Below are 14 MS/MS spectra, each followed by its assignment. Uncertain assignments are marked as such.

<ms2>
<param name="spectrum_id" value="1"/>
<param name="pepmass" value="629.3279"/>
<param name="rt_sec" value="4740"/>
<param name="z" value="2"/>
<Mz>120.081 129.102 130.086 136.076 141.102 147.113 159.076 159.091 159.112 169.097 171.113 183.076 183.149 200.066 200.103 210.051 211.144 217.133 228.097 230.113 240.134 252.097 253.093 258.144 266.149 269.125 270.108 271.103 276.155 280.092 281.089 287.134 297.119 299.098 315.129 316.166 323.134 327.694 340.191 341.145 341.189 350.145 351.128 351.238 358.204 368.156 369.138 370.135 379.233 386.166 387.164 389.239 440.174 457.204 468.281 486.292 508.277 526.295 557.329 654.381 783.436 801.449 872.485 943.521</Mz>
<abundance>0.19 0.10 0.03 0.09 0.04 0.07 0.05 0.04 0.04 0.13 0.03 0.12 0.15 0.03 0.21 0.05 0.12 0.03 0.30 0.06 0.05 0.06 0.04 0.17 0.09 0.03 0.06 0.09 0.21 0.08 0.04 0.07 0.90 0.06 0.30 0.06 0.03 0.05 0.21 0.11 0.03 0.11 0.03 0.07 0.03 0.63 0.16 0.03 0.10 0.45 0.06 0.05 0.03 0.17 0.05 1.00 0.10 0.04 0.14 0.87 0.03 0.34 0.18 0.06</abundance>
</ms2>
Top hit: (fo)-VNSGAFPAPIEK (prob. 0.90)
PTMs: formylation on the N-terminus; Molecular formula: C57H88N14O18; Intensity explained: 61%; Bond coverage: 8 of 11; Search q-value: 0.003; Precursor neutral mass: 1256.641 Da
Identified fragments:
120.081: imm. F
129.102: y1-H2O+
130.086: y1-NH3+
141.102: int PA-CO
147.113: y1+
169.097: int PA
183.149: int PI-CO
211.144: int PI
258.144: y2-H2O+
266.149: int PAP
276.155: y2+
316.166: int AFP
327.694: y6++
368.156: b4-H2O+
369.138: b4-NH3+
379.233: int PAPI
386.166: b4+
389.239: y3+
440.174: b5-NH3+
457.204: b5+
468.281: y4-H2O+
486.292: y4+
508.277: int PAPIE
557.329: y5+
654.381: y6+
783.436: y7-H2O+
801.449: y7+
872.485: y8+

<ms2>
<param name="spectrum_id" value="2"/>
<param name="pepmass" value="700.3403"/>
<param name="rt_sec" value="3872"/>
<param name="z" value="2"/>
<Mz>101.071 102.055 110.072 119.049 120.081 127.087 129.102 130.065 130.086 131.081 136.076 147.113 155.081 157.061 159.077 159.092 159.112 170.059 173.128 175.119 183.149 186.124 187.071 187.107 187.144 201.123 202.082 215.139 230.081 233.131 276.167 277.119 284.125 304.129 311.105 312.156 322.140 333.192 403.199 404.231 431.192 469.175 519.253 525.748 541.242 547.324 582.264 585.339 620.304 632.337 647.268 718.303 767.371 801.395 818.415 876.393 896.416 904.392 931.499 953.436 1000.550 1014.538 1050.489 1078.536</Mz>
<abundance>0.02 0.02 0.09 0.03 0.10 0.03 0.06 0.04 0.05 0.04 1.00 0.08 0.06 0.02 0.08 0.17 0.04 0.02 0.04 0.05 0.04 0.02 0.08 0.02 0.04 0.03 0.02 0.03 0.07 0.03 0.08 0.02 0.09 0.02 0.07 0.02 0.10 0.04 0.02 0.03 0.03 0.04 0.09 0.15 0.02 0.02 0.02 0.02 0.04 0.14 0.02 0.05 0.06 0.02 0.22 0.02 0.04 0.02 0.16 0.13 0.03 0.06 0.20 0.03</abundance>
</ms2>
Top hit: SAYM(ox)LWLNETR (prob. 0.99)
PTMs: oxidation on M4; Molecular formula: C62H94N16O19S; Intensity explained: 53%; Bond coverage: 8 of 10; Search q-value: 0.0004; Protein: High mobility group protein Z (HmgZ, Q06943); Precursor neutral mass: 1398.666 Da
Identified fragments:
102.055: imm. E
131.081: a2+
136.076: imm. Y
159.077: b2+
159.092: imm. W
175.119: y1+
276.167: y2+
304.129: b3-H2O+
311.105: int YM(ox)
322.140: b3+
469.175: b4+
519.253: y4+
582.264: b5+
632.337: y5+
801.395: y6-NH3+
818.415: y6+
931.499: y7+
1014.538: y8-CH4SO+
1078.536: y8+

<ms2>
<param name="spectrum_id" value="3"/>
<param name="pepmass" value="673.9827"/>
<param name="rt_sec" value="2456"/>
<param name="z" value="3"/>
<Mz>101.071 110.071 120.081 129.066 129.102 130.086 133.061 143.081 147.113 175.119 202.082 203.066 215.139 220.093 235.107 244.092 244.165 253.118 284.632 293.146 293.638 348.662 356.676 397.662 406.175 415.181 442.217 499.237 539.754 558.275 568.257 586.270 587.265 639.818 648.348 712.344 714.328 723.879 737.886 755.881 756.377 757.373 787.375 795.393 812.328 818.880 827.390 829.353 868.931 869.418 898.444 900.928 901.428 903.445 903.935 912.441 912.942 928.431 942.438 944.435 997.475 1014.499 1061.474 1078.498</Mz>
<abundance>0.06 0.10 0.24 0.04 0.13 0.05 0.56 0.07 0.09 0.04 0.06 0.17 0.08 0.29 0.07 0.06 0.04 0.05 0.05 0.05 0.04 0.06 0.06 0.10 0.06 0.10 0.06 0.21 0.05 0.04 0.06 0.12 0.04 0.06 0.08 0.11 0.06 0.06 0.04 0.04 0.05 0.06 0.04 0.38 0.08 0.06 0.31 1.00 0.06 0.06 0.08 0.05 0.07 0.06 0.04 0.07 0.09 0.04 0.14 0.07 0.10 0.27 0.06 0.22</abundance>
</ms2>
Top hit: RGGGGGGSQDLPM(ox)RPVDFSN (prob. 0.80)
Precursor neutral mass: 2018.926 Da
Identified fragments:
101.071: imm. Q
120.081: imm. F
133.061: y1+
202.082: y2-H2O+
203.066: y2-NH3+
220.093: y2+
235.107: int FS
244.092: int QD
284.632: b8-H2O++
293.638: b8++
348.662: b9-H2O++
406.175: b10-H2O++
415.181: b10++
442.217: b6+
499.237: b7+
539.754: y9++
558.275: a8+
568.257: b8-H2O+
586.270: b8+
712.344: int PM(ox)RPVD
714.328: b9+
812.328: b10-NH3+
818.880: b17-NH3++
827.390: b17++
829.353: b10+
900.928: b18++
901.428: b18++ isotope
942.438: b11+
944.435: b19++
1014.499: y9-CH4SO+
1061.474: y9-NH3+
1078.498: y9+

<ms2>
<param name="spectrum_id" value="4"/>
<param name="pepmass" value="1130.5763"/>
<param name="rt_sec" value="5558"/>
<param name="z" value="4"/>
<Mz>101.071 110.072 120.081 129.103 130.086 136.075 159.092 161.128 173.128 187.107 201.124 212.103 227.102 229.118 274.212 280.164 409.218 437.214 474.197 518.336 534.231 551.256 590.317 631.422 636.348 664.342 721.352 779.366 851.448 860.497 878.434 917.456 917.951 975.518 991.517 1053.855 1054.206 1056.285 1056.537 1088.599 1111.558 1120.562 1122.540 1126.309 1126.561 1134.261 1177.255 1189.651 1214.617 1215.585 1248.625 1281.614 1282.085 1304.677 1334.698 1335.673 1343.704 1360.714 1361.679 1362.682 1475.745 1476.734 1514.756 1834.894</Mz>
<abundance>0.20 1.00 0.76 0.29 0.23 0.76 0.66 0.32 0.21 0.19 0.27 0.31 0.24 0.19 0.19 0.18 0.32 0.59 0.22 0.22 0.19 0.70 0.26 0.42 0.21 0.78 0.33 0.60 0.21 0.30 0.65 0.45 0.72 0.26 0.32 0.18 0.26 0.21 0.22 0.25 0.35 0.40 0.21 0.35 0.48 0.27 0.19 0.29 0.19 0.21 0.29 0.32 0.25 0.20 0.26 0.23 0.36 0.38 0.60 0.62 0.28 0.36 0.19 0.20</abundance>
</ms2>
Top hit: LGEHNIDVLEGNEQFINAAK(fo)IITHPNFNGNTLDNDIM(ox)LIK (prob. 0.25)
Precursor neutral mass: 4518.276 Da
Identified fragments:
101.071: imm. Q
110.072: imm. H
120.081: imm. F
129.103: y1-H2O+
130.086: y1-NH3+
201.124: int ID-CO
212.103: int PN
229.118: int ID
409.218: a4+
437.214: b4+
534.231: b5-NH3+
551.256: b5+
636.348: a6+
664.342: b6+
779.366: b7+
878.434: b8+
917.951: y16++
991.517: b9+
1120.562: b10+
1126.309: precursor-NH3++++
1126.561: precursor-NH3++++ isotope
1214.617: y32+++
1361.679: y36+++
1362.682: y12+
1476.734: y13+
1834.894: y16+

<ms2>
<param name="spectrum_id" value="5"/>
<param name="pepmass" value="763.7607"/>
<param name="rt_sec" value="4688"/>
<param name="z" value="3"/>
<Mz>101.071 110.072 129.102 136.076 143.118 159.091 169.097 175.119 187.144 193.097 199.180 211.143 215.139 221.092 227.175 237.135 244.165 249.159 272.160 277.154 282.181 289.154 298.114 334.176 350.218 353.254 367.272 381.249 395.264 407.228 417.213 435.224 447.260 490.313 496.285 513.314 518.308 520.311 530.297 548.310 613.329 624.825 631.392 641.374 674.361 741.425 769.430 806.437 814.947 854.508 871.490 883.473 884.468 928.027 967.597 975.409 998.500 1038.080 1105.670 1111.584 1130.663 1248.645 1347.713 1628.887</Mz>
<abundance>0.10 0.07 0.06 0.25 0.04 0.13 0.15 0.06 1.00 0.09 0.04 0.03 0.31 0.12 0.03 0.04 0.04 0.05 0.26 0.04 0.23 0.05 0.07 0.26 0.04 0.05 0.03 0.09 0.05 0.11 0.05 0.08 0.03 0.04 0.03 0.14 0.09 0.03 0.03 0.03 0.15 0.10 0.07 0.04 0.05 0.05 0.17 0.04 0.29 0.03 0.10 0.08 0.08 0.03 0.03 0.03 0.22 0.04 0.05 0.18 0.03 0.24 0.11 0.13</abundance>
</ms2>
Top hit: TLGYILPAIVHIN(deam)NQQPLQR (prob. 0.60); TLGYILPAIVHINN(deam)QQPLQR (prob. 0.40)
Precursor neutral mass: 2288.260 Da
Identified fragments (best match):
101.071: imm. Q
110.072: imm. H
136.076: imm. Y
169.097: int PA
175.119: y1+
187.144: a2+
193.097: int GY-CO
199.180: int IL-CO
211.143: int LP
215.139: b2+
221.092: int GY
227.175: int IL
237.135: int VH
244.165: a3+
249.159: int YI-CO
272.160: b3+
277.154: int YI
282.181: int LPA
334.176: int LGY
350.218: int IVH
381.249: int PAIV
395.264: int ILPA
407.228: a4+
417.213: b4-H2O+
435.224: b4+
447.260: int LGYI
496.285: y4-NH3+
513.314: y4+
518.308: int PAIVH
520.311: a5+
530.297: b5-H2O+
548.310: b5+
624.825: y10++
631.392: int PAIVHI
641.374: y5+
674.361: y11++
769.430: y6+
806.437: y14-NH3++
814.947: y14++
871.490: y15++
883.473: y7+
928.027: y16++
998.500: y8+
1038.080: y18++
1111.584: y9+
1248.645: y10+
1347.713: y11+
1628.887: y14+

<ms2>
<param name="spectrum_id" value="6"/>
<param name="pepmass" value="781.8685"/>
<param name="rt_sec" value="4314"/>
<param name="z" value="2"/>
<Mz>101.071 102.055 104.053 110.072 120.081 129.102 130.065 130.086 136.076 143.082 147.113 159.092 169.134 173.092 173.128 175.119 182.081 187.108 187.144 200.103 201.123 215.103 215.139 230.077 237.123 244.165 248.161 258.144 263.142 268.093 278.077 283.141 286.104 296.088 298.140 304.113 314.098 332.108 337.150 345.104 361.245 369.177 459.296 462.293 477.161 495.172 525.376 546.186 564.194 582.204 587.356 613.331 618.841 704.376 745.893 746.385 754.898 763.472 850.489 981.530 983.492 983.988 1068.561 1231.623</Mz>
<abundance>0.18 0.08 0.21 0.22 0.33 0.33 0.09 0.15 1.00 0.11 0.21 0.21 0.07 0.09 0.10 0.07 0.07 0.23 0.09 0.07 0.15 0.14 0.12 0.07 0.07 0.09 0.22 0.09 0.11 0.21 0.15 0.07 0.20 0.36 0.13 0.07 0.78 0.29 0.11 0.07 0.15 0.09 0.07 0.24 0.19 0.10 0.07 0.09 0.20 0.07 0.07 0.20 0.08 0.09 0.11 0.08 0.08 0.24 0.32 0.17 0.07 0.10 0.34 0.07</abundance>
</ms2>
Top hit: (fo)-DSTYSMSSTLTLTK (prob. 0.80); DS(fo)TYSMSSTLTLTK (prob. 0.05)
Precursor neutral mass: 1561.722 Da
Identified fragments (best match):
104.053: imm. M
129.102: y1-H2O+
130.086: y1-NH3+
136.076: imm. Y
147.113: y1+
187.144: int TL-CO
215.139: int TL
248.161: y2+
304.113: a3+
314.098: b3-H2O+
332.108: b3+
361.245: y3+
462.293: y4+
477.161: b4-H2O+
495.172: b4+
564.194: b5-H2O+
582.204: b5+
850.489: y8+
981.530: y9+
1068.561: y10+
1231.623: y11+

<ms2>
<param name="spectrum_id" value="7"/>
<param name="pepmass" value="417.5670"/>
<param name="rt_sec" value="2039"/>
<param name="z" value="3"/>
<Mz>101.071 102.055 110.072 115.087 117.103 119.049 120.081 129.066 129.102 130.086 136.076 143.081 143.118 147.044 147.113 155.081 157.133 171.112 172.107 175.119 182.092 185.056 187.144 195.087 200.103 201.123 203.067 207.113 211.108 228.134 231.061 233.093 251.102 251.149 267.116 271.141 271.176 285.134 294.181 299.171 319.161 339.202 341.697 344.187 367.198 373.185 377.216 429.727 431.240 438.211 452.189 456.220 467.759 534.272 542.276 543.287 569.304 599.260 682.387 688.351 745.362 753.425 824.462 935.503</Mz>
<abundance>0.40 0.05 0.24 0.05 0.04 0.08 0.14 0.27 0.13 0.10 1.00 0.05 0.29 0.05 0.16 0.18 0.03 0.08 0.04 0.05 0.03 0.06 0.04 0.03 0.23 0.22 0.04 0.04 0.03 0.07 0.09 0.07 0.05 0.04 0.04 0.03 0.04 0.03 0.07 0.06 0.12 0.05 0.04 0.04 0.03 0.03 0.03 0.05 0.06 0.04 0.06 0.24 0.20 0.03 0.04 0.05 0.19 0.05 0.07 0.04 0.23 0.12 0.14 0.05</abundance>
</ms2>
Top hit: GAAVQAAILHGDK (prob. 0.99)
PTMs: none; Molecular formula: C54H91N17O17; Intensity explained: 53%; Bond coverage: 10 of 12; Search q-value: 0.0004; Precursor neutral mass: 1249.679 Da
Identified fragments:
101.071: a2+
110.072: imm. H
115.087: int AA-CO
129.066: b2+
129.102: y1-H2O+
130.086: y1-NH3+
143.081: int AA
143.118: int AV-CO
147.113: y1+
171.112: int AV
172.107: a3+
182.092: b3-H2O+
195.087: int HG
200.103: b3+
228.134: int VQ
251.149: int LH
271.141: int QAA
271.176: a4+
299.171: b4+
319.161: y3+
341.697: y6++
377.216: y7++
438.211: y4-H2O+
456.220: y4+
467.759: y9-H2O++
569.304: b7+
682.387: b8+
753.425: y7+
824.462: y8+
935.503: y9-NH3+

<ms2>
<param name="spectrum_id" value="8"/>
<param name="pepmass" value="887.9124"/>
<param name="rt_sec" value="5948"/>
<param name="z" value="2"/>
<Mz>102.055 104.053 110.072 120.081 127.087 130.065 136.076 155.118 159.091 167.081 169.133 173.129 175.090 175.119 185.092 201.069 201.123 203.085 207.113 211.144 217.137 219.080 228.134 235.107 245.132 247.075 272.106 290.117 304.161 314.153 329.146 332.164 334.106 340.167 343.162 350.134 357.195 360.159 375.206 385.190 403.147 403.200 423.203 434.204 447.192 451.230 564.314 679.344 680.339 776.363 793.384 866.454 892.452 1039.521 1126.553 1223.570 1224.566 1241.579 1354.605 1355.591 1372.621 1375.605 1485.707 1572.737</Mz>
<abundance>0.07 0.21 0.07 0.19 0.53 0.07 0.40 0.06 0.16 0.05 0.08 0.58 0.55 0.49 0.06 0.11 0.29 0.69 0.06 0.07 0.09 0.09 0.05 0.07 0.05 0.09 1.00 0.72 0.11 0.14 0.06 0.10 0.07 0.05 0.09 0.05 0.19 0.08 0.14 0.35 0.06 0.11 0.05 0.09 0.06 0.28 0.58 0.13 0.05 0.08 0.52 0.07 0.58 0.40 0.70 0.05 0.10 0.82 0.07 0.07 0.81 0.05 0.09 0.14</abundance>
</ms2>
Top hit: AMSIMN(deam)SFVNDIFER (prob. 0.99)
PTMs: deamidation on N6; Molecular formula: C77H119N19O25S2; Intensity explained: 84%; Bond coverage: 13 of 14; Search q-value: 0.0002; Protein: Histone H2B (His2B, P02283); Precursor neutral mass: 1773.810 Da
Identified fragments:
102.055: imm. E
104.053: imm. M
120.081: imm. F
173.129: int SI-CO
175.090: a2+
175.119: y1+
201.069: int MS-H2O
201.123: int SI
203.085: b2+
207.113: int SF-CO
217.137: int IM-CO
219.080: int MS
235.107: int SF
245.132: int IM
247.075: int MN(deam)
272.106: b3-H2O+
290.117: b3+
304.161: y2+
314.153: int MSI-H2O
329.146: int VND
332.164: int MSI
334.106: int MN(deam)S
343.162: int NDI
350.134: int N(deam)SF
360.159: int IMN(deam)
375.206: a4+
385.190: b4-H2O+
403.200: b4+
434.204: y3-NH3+
447.192: int SIMN(deam)
451.230: y3+
564.314: y4+
679.344: y5+
776.363: y6-NH3+
793.384: y6+
892.452: y7+
1039.521: y8+
1126.553: y9+
1223.570: y10-H2O+
1241.579: y10+
1354.605: y11-H2O+
1355.591: y11-NH3+
1372.621: y11+
1485.707: y12+
1572.737: y13+

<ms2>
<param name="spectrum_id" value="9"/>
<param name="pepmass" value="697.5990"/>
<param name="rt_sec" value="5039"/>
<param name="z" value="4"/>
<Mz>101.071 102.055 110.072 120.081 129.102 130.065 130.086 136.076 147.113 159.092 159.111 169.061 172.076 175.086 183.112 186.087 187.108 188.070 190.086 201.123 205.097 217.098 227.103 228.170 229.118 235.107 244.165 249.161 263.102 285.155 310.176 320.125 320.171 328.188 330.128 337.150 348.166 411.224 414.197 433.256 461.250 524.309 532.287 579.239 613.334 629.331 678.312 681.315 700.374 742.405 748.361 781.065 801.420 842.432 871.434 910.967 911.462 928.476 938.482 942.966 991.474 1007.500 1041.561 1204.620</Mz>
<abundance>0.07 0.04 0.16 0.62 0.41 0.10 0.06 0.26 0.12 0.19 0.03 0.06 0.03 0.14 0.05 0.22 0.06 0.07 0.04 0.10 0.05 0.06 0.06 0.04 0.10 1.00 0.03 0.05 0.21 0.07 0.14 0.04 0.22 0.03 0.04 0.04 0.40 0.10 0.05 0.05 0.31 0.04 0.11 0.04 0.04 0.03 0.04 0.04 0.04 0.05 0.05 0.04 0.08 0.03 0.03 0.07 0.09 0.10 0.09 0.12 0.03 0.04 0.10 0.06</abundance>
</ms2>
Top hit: DFGQVEVKPEM(ox)IGHYLGEFALTYK (prob. 0.80); DFGQVEVKPEMIGH(ox)YLGEFALTYK (prob. 0.05)
Protein: 40S ribosomal protein S15 (RpS15, Q7JZW2); Precursor neutral mass: 2786.367 Da
Identified fragments (best match):
101.071: imm. Q
102.055: imm. E
110.072: imm. H
120.081: imm. F
129.102: y1-H2O+
130.086: y1-NH3+
136.076: imm. Y
147.113: y1+
186.087: int GQ
201.123: int VE-CO
205.097: int FG
227.103: int PE
228.170: int VK
229.118: int VE
235.107: a2+
263.102: b2+
285.155: int GQV
310.176: y2+
320.125: b3+
328.188: int VEV
411.224: y3+
414.197: int GQVE
524.309: y4+
742.405: y6+
842.432: y22+++
910.967: y16-CH4SO++
911.462: y16-CH4SO++ isotope
928.476: y8+
942.966: y16++
1041.561: y9+
1204.620: y10+

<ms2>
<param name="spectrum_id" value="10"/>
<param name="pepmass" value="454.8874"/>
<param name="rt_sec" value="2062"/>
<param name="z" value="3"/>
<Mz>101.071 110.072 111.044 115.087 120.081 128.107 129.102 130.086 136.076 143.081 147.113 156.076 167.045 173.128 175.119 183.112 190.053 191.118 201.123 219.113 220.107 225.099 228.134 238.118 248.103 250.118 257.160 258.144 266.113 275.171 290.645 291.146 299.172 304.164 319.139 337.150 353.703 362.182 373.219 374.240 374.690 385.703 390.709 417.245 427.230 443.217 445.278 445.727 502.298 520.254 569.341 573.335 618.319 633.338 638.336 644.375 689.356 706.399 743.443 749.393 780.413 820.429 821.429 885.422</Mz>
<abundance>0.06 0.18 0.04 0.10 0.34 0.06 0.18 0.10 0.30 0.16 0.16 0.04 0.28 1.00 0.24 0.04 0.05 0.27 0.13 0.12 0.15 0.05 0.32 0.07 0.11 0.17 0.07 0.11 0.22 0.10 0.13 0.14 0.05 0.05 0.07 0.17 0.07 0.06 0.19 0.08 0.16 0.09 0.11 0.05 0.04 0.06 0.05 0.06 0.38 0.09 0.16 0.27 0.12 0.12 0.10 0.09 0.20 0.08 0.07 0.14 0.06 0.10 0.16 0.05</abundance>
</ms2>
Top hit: SLNYN(deam)HLM(ox)PTR (prob. 0.95)
PTMs: deamidation on N5 and oxidation on M8; Molecular formula: C58H91N17O19S; Intensity explained: 33%; Bond coverage: 7 of 10; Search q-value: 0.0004; Protein: 60S ribosomal protein L27 (RpL27, Q9VBN5); Precursor neutral mass: 1361.640 Da
Identified fragments:
110.072: imm. H
136.076: imm. Y
173.128: a2+
175.119: y1+
183.112: b2-H2O+
201.123: b2+
353.703: y6-CH4SO++
373.219: y3+
385.703: y6++
443.217: y7++
520.254: y4+
569.341: y5-CH4SO+
633.338: y5+
706.399: y6-CH4SO+
821.429: y7-CH4SO+
885.422: y7+

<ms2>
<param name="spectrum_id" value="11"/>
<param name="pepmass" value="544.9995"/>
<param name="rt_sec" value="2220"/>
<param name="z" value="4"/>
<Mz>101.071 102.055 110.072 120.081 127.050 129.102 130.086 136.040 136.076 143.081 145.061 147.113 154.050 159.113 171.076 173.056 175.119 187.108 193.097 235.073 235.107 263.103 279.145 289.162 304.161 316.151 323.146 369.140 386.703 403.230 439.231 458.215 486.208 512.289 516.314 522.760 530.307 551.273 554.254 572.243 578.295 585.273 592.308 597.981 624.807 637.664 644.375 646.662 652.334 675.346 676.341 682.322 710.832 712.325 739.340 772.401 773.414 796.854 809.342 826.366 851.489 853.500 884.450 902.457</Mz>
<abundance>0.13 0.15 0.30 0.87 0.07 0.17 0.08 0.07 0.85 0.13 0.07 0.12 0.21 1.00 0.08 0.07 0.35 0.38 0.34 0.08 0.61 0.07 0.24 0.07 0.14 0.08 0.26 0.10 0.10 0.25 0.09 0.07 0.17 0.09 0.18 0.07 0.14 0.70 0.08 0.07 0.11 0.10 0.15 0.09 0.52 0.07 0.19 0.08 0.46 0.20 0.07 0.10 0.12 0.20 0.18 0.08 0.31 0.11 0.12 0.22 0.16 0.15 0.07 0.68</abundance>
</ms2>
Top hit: ANHYVN(deam)GGDFGNREDQINR (prob. 0.99)
PTMs: deamidation on N6; Molecular formula: C90H133N31O33; Intensity explained: 39%; Bond coverage: 12 of 18; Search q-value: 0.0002; Protein: Large ribosomal subunit protein uL30 (RpL7, P32100); Precursor neutral mass: 2175.969 Da
Identified fragments:
101.071: imm. Q
102.055: imm. E
110.072: imm. H
120.081: imm. F
136.076: imm. Y
175.119: y1+
289.162: y2+
323.146: b3+
458.215: a4+
486.208: b4+
522.760: y8++
530.307: y4+
551.273: y9++
585.273: b5+
624.807: y10++
682.322: y11++
710.832: y12++
739.340: y13++
796.854: y14++

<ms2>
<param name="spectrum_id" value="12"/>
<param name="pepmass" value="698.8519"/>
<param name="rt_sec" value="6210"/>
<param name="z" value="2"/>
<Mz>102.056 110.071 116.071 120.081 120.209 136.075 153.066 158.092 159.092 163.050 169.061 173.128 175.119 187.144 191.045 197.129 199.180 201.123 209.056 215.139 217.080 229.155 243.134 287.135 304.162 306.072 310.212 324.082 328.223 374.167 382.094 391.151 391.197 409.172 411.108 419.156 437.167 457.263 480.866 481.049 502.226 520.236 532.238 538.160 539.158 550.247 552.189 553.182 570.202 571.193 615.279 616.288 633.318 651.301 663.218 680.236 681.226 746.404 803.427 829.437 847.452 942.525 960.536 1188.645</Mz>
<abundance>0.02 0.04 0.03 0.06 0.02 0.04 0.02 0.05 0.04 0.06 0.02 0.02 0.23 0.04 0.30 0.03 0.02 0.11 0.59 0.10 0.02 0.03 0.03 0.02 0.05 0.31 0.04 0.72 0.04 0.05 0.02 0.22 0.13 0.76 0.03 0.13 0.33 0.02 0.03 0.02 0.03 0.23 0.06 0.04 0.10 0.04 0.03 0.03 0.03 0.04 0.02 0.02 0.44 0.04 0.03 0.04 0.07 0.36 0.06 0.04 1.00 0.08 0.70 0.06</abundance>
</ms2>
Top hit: EGDILTLLESER and a sodium ion in place of a proton (+21.982 Da), position not fixed by the fragments (prob. 0.90)
Protein: Small ribosomal subunit protein eS28 (RpS28b, Q9W334); Precursor neutral mass: 1395.689 Da
Identified fragments:
102.056: imm. E
158.092: y1-NH3+
175.119: y1+
187.144: int LT-CO
191.045: b2-H2O+
197.129: int LT-H2O
209.056: b2+
215.139: int LT
217.080: int ES
243.134: int LE
287.135: y2-NH3+
304.162: y2+
306.072: b3-H2O+
310.212: int ILT-H2O
324.082: b3+
328.223: int ILT
374.167: y3-NH3+
391.197: y3+
409.172: a4+
419.156: b4-H2O+
437.167: b4+
457.263: int TLLE
502.226: y4-H2O+
520.236: y4+
532.238: b5-H2O+
550.247: b5+
616.288: y5-NH3+
633.318: y5+
651.301: b6+
746.404: y6+
829.437: y7-H2O+
847.452: y7+
942.525: y8-H2O+
960.536: y8+
1188.645: y10+

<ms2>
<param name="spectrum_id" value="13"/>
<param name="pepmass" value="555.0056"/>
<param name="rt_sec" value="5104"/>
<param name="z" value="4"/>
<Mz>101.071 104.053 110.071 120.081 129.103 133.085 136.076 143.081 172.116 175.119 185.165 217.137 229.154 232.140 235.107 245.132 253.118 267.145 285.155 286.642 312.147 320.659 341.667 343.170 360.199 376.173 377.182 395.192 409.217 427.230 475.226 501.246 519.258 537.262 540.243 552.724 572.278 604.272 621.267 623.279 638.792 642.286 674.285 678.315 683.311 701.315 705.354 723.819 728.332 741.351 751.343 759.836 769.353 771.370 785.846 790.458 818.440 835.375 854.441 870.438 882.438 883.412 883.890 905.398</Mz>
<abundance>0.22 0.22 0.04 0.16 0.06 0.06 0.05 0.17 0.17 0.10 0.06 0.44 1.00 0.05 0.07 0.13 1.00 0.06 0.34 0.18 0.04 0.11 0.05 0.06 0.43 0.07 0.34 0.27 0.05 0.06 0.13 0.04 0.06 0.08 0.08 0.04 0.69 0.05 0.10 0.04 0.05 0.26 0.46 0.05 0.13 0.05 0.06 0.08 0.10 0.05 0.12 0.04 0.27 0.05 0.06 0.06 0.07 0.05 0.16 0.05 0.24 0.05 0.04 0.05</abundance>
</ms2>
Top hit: MLVGM(ox)VDTIFADVAQPDQGR with a calcium ion in place of two protons (+37.947 Da); the site is not settled (prob. 0.85)
Protein: rRNA 2'-O-methyltransferase fibrillarin (Fib, Q9W1V3); Precursor neutral mass: 2215.993 Da
Identified fragments:
101.071: imm. Q
104.053: imm. M
120.081: imm. F
175.119: y1+
217.137: a2+
232.140: y2+
245.132: b2+
286.642: y5++
341.667: y6-H2O++
343.170: y3-NH3+
360.199: y3+
377.182: y7-H2O++
475.226: y4+
572.278: y5+
621.267: y11++
683.311: y6-NH3+
728.332: y13++
771.370: y7+
785.846: y14++
835.375: y15++
870.438: y8+

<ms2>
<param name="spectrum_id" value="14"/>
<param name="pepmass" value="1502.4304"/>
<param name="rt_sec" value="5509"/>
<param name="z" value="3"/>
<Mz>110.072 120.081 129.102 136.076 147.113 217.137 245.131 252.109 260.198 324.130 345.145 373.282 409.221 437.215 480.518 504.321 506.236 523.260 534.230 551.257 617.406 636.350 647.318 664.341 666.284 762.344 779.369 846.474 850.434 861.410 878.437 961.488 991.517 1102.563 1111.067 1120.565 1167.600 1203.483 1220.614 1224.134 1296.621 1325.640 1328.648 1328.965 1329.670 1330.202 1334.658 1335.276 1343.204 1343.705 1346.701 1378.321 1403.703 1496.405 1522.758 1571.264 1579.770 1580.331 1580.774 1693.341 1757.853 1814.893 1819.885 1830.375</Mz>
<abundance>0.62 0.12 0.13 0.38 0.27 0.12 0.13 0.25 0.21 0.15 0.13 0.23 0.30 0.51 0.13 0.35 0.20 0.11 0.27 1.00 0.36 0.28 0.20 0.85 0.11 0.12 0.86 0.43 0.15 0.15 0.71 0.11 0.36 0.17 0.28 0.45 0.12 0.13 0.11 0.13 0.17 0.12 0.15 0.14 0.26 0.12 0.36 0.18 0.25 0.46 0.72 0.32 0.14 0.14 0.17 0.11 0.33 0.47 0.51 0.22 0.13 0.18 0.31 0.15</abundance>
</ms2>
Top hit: no peptide assigned
Precursor neutral mass: 4504.269 Da

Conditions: The sample was taken from Drosophila melanogaster. Proteins were proteolysed with trypsin. Run on Q Exactive, fragmented with HCD.